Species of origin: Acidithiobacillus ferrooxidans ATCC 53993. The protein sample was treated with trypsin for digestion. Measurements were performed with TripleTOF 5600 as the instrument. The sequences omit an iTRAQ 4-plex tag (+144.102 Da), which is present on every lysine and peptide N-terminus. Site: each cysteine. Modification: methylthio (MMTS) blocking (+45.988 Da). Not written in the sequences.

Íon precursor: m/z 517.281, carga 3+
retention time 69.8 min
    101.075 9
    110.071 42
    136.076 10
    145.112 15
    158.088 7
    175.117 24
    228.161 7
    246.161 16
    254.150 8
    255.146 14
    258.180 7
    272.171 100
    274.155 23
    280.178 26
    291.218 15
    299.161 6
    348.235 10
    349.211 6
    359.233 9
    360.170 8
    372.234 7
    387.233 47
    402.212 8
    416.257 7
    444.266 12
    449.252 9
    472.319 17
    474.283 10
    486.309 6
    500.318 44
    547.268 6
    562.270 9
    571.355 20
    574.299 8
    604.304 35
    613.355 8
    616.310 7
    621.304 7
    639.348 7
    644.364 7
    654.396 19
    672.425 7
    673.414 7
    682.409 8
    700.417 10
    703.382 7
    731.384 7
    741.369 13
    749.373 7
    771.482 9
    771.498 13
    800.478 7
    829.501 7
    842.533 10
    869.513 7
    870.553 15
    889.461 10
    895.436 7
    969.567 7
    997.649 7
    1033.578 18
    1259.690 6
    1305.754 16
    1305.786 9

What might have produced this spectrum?
1. ELLATQEAYDPR (90%)

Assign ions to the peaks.
136.076,immonium Y
175.117,y1
246.161,a1
255.146,y2-NH3
272.171,y2
274.155,b1
387.233,b2
472.319,a3
500.318,b3
571.355,b4
621.304,y5
654.396,b5-H2O
800.478,b6